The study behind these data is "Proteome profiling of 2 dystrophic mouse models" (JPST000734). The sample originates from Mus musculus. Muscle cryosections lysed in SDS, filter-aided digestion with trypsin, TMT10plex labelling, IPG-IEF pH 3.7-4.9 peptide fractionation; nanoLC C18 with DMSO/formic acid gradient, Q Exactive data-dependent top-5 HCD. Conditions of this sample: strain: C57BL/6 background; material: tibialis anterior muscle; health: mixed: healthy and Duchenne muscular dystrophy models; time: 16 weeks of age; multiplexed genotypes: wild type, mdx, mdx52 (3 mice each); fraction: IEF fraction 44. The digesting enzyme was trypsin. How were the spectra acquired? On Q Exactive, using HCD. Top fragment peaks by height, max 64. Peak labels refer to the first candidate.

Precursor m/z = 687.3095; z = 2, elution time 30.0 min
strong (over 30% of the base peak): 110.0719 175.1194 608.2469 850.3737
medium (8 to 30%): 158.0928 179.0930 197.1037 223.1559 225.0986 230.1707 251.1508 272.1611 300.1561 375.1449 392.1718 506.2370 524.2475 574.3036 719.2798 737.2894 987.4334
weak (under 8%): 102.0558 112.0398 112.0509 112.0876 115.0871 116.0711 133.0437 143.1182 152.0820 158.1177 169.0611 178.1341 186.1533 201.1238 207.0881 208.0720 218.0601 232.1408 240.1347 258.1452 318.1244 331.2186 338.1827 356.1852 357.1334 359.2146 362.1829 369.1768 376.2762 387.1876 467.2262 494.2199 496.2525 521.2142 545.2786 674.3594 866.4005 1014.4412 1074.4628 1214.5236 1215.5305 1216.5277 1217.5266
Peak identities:
175.1194  y1
392.1718  y3
521.2142  y4
608.2469  y5
737.2894  y6
850.3737  y7
987.4334  y8
494.2199  y8^2
1074.4628  y9
300.1561  b3
387.1876  b4
524.2475  b5
158.0928  y1-17
318.1244  y2-17
375.1449  y3-17
719.2798  y6-18
169.0611  b2-18
369.1768  b4-18
506.2370  b5-18
102.0558  a1
272.1611  a3
496.2525  a5
197.1037  internal-SH-28
201.1238  internal-LS
207.0881  internal-SH-18
218.0601  internal-GC[+57.0215]
223.1559  internal-HL-28
225.0986  internal-SH
240.1347  internal-GLS-18
251.1508  internal-HL
258.1452  internal-GLS
338.1827  internal-LSH
467.2262  internal-SHLE
110.0719  imm. H
112.0876  imm. R-17
133.0437  imm. C(cam)
Interpretation: [+42.0106]-SGLSHLESEGC[+57.0215]R 99%
Modifications: acetylation on the N-terminus and carbamidomethylation on C11; Calculated monoisotopic mass: 1372.6041 Da; Mass error: +0.2 ppm; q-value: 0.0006; Neutral mass: 1372.604 Da; Order taken from the database: S1-L3, G10-C11